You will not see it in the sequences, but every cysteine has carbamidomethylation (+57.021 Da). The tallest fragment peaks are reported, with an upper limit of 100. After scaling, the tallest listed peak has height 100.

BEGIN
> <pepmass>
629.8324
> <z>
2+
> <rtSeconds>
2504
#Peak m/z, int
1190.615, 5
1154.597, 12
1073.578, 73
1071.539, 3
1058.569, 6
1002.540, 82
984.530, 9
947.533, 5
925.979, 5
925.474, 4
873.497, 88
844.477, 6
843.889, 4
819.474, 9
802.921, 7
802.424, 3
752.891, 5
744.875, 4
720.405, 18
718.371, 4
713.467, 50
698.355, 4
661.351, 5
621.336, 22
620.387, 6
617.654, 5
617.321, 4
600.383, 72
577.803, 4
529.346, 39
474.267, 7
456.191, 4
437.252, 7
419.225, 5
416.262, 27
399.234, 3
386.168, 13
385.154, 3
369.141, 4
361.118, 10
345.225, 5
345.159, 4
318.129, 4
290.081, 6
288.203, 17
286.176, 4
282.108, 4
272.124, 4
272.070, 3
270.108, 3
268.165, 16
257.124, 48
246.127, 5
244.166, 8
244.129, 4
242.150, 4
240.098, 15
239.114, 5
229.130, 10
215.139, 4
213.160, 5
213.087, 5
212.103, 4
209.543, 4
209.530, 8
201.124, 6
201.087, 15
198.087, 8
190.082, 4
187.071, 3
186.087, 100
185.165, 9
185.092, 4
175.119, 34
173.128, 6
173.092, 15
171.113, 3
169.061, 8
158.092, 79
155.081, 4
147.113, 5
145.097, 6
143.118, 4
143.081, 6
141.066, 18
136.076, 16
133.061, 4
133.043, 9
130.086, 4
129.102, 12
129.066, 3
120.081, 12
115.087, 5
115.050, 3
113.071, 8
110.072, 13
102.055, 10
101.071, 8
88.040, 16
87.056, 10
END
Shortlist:
  NAAECLALQLR [0.99]
Modifications: only the fixed ones | Calculated mass: 1257.6500 Da | Mass error: +0.2 ppm | Cleavages seen: 9 of 10 | From protein: RNA polymerase sigma-54 factor (rpoN, P28615) | Observed mass: 1257.650 Da | Order not fixed by the main ion series: N1-A2
Assignments: 87.056 is a1, 101.071 is imm. Q, 102.055 is imm. E, 115.087 is internal AA-CO, 133.043 is imm. C(cam), 143.081 is internal AA, 158.092 is a2, 169.061 is b2-NH3, 173.092 is internal AE-CO, 175.119 is y1, 186.087 is b2, 201.087 is internal AE, 229.130 is a3, 239.114 is b3-H2O, 240.098 is b3-NH3, 242.150 is internal LQ, 257.124 is b3, 272.070 is internal EC-H2O, 272.124 is internal AAE, 288.203 is y2, 290.081 is internal EC, 345.159 is internal CLA, 361.118 is internal AEC, 369.141 is b4-NH3, 386.168 is b4, 399.234 is y3-NH3, 416.262 is y3, 437.252 is y7^2+, 529.346 is y4, 600.383 is y5, 713.467 is y6, 873.497 is y7, 984.530 is y8-H2O, 1002.540 is y8, 1073.578 is y9

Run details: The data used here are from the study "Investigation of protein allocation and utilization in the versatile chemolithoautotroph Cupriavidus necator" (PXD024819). Sample species: Cupriavidus necator H16. Sample details: strain: H16 (DSM 428); genome: GCA_000009285.2; material: whole cells; setting: chemostat steady state; medium: minimal medium, ammonium limitation (fructose carbon source); dilution rate: 0.20 per hour. Enzyme: trypsin. Peptides were fragmented with HCD and the spectra were recorded on Q Exactive HF.